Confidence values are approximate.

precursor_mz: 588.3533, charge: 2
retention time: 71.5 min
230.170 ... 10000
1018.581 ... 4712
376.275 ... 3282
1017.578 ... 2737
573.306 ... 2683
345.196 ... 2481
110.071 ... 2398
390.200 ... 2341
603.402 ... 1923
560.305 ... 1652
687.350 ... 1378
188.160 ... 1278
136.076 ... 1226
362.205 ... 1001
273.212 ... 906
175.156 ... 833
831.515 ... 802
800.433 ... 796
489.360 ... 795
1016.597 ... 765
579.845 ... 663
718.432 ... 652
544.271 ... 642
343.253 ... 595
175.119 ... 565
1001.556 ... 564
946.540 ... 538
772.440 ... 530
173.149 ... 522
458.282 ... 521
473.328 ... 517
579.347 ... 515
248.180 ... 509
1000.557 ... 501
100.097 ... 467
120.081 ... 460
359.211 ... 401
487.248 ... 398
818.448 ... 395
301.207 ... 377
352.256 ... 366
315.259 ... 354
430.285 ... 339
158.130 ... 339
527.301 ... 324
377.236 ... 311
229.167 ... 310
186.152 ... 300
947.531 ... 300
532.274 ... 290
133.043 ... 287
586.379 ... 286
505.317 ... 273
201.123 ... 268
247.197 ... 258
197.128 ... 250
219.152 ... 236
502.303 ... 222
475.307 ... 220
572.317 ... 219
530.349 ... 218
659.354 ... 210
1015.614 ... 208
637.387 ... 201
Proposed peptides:
#1 (tmt)-N(deam)LDGGLK(tmt)	leaning, 70%
Peak identities: [(230.170, "cleaved tag"), (376.275, "y1"), (573.306, "b3"), (345.196, "b1"), (603.402, "y4"), (687.350, "b5"), (831.515, "y6"), (800.433, "b6"), (489.360, "y2"), (579.845, "precursor-NH3 2+"), (718.432, "y5"), (772.440, "a6"), (458.282, "b2"), (579.347, "precursor-H2O 2+"), (430.285, "a2"), (586.379, "y4-NH3"), (659.354, "a5")]

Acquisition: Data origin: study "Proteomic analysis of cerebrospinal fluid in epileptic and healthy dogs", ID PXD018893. Source organism: Canis lupus familiaris. Conditions of this sample: material: cerebrospinal fluid. Protein cleavage by trypsin. What were the spectra measured on? Q Exactive Plus.